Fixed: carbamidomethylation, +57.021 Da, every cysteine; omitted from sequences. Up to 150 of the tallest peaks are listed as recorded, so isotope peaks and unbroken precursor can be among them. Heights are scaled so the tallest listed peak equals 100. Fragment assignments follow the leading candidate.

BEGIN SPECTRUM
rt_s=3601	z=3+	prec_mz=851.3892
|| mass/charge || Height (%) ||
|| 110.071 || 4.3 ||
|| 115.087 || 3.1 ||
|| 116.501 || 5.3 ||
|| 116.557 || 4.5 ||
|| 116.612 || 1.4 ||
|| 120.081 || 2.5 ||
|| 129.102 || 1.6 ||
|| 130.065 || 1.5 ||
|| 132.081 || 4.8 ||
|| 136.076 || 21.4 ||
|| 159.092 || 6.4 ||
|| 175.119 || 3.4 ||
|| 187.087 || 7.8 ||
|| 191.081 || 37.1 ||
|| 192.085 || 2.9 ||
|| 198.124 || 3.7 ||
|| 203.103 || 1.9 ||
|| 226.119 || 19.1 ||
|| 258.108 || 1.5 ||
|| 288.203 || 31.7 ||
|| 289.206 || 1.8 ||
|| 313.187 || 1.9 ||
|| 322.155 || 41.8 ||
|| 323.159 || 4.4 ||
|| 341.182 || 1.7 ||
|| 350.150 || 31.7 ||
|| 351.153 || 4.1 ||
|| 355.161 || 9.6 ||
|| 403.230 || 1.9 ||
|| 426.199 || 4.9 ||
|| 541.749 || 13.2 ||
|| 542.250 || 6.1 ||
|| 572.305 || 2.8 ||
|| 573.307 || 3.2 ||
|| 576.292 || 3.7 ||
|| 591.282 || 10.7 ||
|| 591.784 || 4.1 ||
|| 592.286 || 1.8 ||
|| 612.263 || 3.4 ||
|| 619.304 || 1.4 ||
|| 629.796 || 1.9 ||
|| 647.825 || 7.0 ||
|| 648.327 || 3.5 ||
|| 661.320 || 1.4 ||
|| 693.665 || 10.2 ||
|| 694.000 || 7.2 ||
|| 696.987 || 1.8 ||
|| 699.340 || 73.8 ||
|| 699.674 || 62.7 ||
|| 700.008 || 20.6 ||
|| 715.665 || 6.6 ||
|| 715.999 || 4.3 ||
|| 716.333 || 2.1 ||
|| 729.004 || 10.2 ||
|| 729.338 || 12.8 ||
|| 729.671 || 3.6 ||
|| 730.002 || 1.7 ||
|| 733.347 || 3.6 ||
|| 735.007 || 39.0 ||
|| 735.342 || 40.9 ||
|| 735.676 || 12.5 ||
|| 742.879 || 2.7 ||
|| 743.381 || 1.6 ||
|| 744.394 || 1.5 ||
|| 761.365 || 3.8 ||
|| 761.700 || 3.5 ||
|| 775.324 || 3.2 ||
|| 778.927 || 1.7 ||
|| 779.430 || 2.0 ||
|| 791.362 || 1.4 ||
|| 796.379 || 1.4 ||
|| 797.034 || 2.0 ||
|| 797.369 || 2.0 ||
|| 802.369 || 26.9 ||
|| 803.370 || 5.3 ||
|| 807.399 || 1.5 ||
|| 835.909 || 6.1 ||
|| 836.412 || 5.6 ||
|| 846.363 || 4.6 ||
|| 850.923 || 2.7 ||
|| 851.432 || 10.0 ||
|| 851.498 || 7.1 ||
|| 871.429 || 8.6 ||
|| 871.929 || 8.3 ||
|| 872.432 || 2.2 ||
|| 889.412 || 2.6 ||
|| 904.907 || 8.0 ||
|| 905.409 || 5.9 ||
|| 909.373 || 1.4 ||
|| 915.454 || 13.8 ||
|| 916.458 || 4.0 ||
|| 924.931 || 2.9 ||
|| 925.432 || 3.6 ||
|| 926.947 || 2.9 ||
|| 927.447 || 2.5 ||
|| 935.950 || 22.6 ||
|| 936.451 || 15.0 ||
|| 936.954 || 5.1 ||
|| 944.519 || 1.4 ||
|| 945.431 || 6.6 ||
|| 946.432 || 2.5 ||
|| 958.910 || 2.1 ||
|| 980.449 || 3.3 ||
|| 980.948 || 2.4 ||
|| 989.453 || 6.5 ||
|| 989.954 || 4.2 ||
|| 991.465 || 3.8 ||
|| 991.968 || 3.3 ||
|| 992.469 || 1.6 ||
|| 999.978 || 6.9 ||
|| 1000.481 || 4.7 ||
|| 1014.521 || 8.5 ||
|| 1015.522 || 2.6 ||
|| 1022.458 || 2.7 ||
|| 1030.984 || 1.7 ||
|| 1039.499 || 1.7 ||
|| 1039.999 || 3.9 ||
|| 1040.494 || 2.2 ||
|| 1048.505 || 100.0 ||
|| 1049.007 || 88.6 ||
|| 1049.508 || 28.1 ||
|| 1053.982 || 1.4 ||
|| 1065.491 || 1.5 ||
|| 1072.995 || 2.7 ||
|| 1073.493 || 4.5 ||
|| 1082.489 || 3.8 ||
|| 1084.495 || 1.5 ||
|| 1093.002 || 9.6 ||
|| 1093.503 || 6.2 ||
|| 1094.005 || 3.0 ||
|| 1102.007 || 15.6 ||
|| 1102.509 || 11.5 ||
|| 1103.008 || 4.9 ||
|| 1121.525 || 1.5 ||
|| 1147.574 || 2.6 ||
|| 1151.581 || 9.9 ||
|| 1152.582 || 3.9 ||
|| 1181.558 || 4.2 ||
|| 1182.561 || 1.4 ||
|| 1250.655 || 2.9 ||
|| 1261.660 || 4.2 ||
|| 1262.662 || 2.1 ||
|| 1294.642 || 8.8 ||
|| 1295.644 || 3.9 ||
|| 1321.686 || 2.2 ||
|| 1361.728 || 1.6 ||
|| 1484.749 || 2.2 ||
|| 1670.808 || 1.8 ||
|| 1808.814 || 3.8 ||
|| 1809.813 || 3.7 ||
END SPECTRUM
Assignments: none
Interpretation: no peptide assigned

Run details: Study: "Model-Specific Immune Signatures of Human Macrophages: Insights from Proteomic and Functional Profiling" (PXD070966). The sample was obtained from Homo sapiens. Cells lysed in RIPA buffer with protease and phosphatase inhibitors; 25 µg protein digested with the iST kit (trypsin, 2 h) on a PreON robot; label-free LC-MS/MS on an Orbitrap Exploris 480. Conditions of this sample: material: PBMC-derived macrophages; treatment: IFN-gamma; dose: 10 ng/mL; time: 48 h; medium: RPMI-1640 with 5% human serum and M-CSF. Protease used: trypsin. Acquisition details: instrument Orbitrap Exploris 480, fragmentation HCD.